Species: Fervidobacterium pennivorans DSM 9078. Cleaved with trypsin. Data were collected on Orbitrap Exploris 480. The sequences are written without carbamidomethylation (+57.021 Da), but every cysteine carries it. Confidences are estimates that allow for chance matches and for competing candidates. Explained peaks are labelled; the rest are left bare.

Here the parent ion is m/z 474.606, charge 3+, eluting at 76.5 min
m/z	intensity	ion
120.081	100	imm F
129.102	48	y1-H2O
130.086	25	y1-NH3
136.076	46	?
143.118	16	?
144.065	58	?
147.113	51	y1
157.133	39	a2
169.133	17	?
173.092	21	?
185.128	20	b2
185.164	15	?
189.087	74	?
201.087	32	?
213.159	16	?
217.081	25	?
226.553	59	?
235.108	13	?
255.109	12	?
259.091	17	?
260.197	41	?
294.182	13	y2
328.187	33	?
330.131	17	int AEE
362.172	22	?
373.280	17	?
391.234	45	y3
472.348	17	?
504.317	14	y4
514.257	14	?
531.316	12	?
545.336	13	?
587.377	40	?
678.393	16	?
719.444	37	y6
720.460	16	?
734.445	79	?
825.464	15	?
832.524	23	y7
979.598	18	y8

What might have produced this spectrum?
LAEEFISKLPFK
How sure: secure, 99%
Next best: n/a

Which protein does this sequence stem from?
ATP-dependent DNA helicase RecG (Ferpe_1277, H9UCW4), residues 344 to 355.

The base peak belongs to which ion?
The ion at m/z 120.081 is imm F, corresponding to the immonium ion of phenylalanine.

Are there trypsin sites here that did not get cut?
The count is 1, after K8.